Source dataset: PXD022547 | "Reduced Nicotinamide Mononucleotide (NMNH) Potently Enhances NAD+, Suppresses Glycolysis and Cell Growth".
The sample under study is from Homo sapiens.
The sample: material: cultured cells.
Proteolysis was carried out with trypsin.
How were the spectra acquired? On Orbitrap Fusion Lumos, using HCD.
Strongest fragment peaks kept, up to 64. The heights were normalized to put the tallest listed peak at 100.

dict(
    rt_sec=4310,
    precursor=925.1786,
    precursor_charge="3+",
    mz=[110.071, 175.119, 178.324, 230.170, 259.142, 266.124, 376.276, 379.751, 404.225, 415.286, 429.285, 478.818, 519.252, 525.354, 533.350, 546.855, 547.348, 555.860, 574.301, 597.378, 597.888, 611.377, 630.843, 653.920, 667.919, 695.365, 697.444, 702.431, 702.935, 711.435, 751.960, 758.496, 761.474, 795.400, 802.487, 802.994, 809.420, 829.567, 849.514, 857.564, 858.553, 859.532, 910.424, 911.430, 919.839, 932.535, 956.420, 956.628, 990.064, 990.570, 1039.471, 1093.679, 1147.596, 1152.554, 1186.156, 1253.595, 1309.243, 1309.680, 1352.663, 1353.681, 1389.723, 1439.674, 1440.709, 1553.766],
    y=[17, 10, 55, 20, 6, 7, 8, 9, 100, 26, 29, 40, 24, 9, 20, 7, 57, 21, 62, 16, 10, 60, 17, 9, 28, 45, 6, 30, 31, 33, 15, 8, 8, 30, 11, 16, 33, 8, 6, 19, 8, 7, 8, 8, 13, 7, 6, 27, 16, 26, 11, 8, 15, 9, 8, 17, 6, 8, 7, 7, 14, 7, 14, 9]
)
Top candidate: (tmt)-GK(tmt)NVVHQLSVTLEDLYN(deam)GATR
Reliability: 0.99
Other candidates: none
Modifications: a TMT 6/10/11-plex tag on the N-terminus, a TMT 6/10/11-plex tag on K2 and deamidation on N17 | Chemical formula: C116[13C]8H203N31[15N]2O38 | Precursor mass error: -1.3 ppm | Matched intensity: 61% | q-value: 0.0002 | Source protein: DnaJ homolog subfamily A member 1 (DNAJA1, P31689) | Measured neutral mass: 2772.514 Da | Order not fixed by the main ion series: G1-N3, L15-Y16, G18-T20
Fragment annotation: 110.071 -> imm. H; 175.119 -> y1; 230.170 -> tag ion; 259.142 -> y2-NH3; 266.124 -> internal HQ; 379.751 -> b3^2; 404.225 -> y4; 429.285 -> b4^2; 478.818 -> b5^2; 519.252 -> y5; 547.348 -> b6^2; 611.377 -> b7^2; 667.919 -> b8^2; 702.431 -> b9-H2O^2; 702.935 -> b9-H2O^2 isotope; 711.435 -> b9^2; 751.960 -> b10-H2O^2; 758.496 -> b3; 795.400 -> y7; 802.487 -> b11-H2O^2; 802.994 -> b11-H2O^2 isotope; 829.567 -> a4; 857.564 -> b4; 910.424 -> y8; 911.430 -> y8 isotope; 956.628 -> b5; 990.064 -> b14^2; 990.570 -> b14^2 isotope; 1039.471 -> y9; 1093.679 -> b6; 1152.554 -> y10; 1253.595 -> y11; 1352.663 -> y12